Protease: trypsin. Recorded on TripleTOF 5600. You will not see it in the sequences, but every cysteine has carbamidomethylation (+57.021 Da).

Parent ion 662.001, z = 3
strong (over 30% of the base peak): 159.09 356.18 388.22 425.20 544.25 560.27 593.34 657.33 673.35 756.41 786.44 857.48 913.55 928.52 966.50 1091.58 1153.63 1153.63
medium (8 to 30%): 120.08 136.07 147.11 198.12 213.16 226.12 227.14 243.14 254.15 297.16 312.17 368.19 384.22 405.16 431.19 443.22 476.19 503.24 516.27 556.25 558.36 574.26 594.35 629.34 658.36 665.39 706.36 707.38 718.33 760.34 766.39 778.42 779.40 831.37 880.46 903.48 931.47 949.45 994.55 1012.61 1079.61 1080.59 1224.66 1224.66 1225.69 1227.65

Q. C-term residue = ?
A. Lysine (K)

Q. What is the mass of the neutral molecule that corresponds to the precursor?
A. The value is 1982.981 Da, the product of (m/z − 1.00728) and 3.

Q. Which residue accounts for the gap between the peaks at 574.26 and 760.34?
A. The separation is 186.08, consistent with tryptophan (W) at residue mass 186.08.

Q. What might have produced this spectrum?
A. [Acetyl]-ALESMWAPQAAIIGDGPSK
Posterior probability: 99%
Competing matches: n/a

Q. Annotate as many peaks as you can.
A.
673.35 y7
1153.63 y12
560.27 y6
425.20 b4-H2O
928.52 y10
356.18 b3
786.44 y8
388.22 y4
159.09 imm W
857.48 y9
226.12 PQ internal
405.16 SMW internal
368.19 APQA internal
243.14 LE internal
476.19 SMWA internal
556.25 b5-H2O
1224.66 y13
443.22 b4
227.14 b2
831.37 b7
760.34 b6
574.26 b5
384.22 QAAI internal
147.11 y1

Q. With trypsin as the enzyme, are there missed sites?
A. Zero missed sites.